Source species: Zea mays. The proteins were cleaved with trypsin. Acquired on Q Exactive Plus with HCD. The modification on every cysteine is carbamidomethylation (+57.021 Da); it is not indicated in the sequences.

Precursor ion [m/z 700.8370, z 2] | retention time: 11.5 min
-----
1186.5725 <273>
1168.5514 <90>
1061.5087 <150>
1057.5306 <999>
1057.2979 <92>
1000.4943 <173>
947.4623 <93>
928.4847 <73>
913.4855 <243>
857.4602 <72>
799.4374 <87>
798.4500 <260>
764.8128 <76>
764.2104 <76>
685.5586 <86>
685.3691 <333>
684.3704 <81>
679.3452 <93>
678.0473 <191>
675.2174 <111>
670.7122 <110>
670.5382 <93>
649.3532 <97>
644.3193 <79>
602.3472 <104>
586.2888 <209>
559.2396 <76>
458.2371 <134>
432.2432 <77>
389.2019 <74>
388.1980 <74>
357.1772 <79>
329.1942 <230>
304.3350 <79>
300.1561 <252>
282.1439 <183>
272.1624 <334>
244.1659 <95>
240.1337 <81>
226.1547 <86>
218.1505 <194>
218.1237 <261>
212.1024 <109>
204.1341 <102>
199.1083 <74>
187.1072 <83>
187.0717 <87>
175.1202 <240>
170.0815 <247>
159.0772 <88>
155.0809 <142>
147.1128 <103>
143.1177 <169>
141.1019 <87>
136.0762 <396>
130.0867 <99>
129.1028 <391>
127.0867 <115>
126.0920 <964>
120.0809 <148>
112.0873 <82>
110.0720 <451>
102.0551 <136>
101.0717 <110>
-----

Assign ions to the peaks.
- y1, 175.1202
- y3, 329.1942
- y4, 458.2371
- y5, 586.2888
- y6, 685.3691
- y7, 798.4500
- y8, 913.4855
- y9, 1000.4943
- y10, 1057.5306
- y11, 1186.5725
- y11-H2O, 1168.5514
- a1, 187.1072
- int(VQE), 357.1772
- imm. Q, 101.0717
- imm. E, 102.0551
- imm. R-NH3, 112.0873

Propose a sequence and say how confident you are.
K[+86.0004]EGSDIVQEGPR [0.99]

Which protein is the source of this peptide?
PGR5-like protein 1A, chloroplastic (Zm00014a_027975, A0A3L6E0Z9), residues 187 to 198 (not unique: other genes encoding it, 2).

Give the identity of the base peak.
The signal at m/z 1057.5306 is annotated y10: the last 10 residues (GSDIVQEGPR), charge 1+.

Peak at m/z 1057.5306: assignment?
The signal at m/z 1057.5306 corresponds to y10, namely the last 10 residues (GSDIVQEGPR), charge 1+.